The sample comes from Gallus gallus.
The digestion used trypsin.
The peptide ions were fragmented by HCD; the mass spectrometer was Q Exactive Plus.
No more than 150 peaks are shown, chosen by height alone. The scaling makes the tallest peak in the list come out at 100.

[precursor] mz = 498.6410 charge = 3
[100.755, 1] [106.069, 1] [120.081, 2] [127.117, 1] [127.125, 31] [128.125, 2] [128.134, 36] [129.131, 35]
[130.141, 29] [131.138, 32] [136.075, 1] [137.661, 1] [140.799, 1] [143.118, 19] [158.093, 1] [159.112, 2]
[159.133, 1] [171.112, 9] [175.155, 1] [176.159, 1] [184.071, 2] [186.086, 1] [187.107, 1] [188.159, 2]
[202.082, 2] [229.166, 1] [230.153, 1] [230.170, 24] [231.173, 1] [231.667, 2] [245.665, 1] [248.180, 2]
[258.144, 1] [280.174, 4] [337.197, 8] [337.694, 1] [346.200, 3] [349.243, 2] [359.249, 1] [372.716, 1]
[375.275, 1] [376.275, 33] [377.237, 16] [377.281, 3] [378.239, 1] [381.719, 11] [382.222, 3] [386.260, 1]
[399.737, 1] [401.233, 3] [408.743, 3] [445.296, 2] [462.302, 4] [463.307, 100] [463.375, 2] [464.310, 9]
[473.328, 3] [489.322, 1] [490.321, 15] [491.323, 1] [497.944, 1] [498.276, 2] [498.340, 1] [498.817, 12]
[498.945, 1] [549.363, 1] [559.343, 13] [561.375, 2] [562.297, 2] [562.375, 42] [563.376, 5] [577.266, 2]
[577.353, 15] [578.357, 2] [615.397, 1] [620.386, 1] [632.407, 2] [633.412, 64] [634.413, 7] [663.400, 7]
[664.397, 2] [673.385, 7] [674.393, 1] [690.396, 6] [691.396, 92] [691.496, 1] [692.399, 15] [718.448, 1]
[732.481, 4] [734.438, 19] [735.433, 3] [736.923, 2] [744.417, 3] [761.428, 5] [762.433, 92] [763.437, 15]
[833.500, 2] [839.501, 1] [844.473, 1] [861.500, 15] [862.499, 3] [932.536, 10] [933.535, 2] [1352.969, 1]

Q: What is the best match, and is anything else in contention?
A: (tmt)-FLSNAVAVSK(tmt)
P(correct): 0.99

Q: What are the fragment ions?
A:
F immonium 120.081
reporter 127.125
reporter 128.125
reporter 128.134
reporter 129.131
reporter 130.141
reporter 131.138
int(AV-CO) 143.118
int(NA-CO) 158.093
int(VS-CO) 159.112
int(AV) 171.112
int(SN-H2O) 184.071
int(NA) 186.086
int(VS) 187.107
int(SN) 202.082
cleaved tag 230.170
cleaved tag M+1 231.173
int(AVS) 258.144
a1 349.243
y1-NH3 359.249
y1 376.275
b1 377.237
y1 M+1 377.281
b1 M+1 378.239
y2-H2O 445.296
y2 463.307
y2 M+1 464.310
b2 490.321
b2 M+1 491.323
a3 549.363
y9^2 559.343
y3 562.375
y3 M+1 563.376
b3 577.353
b3 M+1 578.357
y4-H2O 615.397
y4 633.412
y4 M+1 634.413
a4 663.400
b4-H2O 673.385
b4-H2O M+1 674.393
b4 691.396
b4 M+1 692.399
y5 732.481
a5 734.438
b5-H2O 744.417
b5 762.433
b5 M+1 763.437
b6-NH3 844.473
b6 861.500
b6 M+1 862.499
b7 932.536
b7 M+1 933.535

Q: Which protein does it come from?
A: Multifunctional protein CAD (CAD, A0A8V0Y085), residues 1207 to 1216.

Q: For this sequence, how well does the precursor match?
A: The theoretical m/z is 498.6412, which gives an error of -0.5 ppm.

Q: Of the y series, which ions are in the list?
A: y1, y2, y3, y4, y5 and y9.

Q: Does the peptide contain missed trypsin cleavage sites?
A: No site was missed.